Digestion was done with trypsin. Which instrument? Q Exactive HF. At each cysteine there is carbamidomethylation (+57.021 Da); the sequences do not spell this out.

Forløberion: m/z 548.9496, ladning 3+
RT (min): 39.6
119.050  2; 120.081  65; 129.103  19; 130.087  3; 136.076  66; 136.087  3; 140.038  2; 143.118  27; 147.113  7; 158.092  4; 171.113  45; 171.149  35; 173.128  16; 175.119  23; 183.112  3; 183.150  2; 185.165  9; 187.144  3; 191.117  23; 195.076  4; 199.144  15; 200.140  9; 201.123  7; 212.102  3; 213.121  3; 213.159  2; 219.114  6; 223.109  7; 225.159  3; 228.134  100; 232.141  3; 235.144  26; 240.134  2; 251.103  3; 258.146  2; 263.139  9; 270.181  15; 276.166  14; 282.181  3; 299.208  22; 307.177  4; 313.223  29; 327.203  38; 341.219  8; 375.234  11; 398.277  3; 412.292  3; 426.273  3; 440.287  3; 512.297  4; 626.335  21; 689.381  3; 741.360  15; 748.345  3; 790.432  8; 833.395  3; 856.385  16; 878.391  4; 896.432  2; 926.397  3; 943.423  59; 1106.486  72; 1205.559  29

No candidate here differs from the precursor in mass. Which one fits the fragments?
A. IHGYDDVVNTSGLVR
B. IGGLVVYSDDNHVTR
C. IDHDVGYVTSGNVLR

Answer: B, IGGLVVYSDDNHVTR. The b and y ion matches total 1 for A, 14 for B and 1 for C.

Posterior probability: 99%
Explained peaks: b3+ 228.134 | y9+ 1106.486 | imm(Y) 136.076 | y8+ 943.423 | b2+ 171.113 | int. GGLV 327.203 | int. VV-CO 171.149 | y10+ 1205.559 | a4+ 313.223 | a2+ 143.118 | int. VY-CO 235.144 | y1+ 175.119 | y5+ 626.335 | y7+ 856.385 | int. VT-CO 173.128 | int. VV 199.144 | int. GLV 270.181 | y6+ 741.360 | y2+ 276.166 | y3+ 375.234 | int. LV-CO 185.165 | a3+ 200.140 | int. VY 263.139 | b4+ 341.219 | int. VT 201.123 | int. YS-CO 223.109 | y4+ 512.297 | y1-NH3+ 158.092 | a5+ 412.292 | y8-NH3+ 926.397 | b5+ 440.287 | int. VT-H2O 183.112 | int. YS 251.103 | int. LV 213.159